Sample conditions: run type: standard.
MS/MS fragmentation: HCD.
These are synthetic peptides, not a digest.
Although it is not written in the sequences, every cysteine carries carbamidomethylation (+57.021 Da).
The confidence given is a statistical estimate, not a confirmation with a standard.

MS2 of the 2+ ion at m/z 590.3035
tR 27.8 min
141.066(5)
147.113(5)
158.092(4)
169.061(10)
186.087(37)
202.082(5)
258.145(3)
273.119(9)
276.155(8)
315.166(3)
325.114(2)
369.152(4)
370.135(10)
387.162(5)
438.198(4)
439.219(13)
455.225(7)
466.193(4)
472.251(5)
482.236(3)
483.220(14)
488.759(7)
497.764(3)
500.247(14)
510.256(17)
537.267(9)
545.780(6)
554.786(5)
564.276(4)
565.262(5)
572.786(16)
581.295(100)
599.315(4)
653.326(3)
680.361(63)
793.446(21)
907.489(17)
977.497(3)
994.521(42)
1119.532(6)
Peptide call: ANSNLVAAYEK - 0.99
Chemical formula: C51H82N14O18; Theoretical neutral mass: 1178.5932 Da; Observed mass: 1178.592 Da; Residues the ladder does not order: none
Explained peaks: 147.113 is y1; 158.092 is a2; 169.061 is b2-17; 186.087 is b2; 202.082 is internal-NS; 258.145 is y2-18; 273.119 is b3; 276.155 is y2; 315.166 is internal-SNL; 369.152 is b4-18; 370.135 is b4-17; 387.162 is b4; 439.219 is y3; 472.251 is a5; 482.236 is b5-18; 483.220 is b5-17; 488.759 is y9-18^2; 497.764 is y9^2; 500.247 is b5; 510.256 is y4; 545.780 is y10-18^2; 554.786 is y10^2; 581.295 is y5; 599.315 is b6; 653.326 is b7-17; 680.361 is y6; 793.446 is y7; 907.489 is y8; 977.497 is y9-17; 994.521 is y9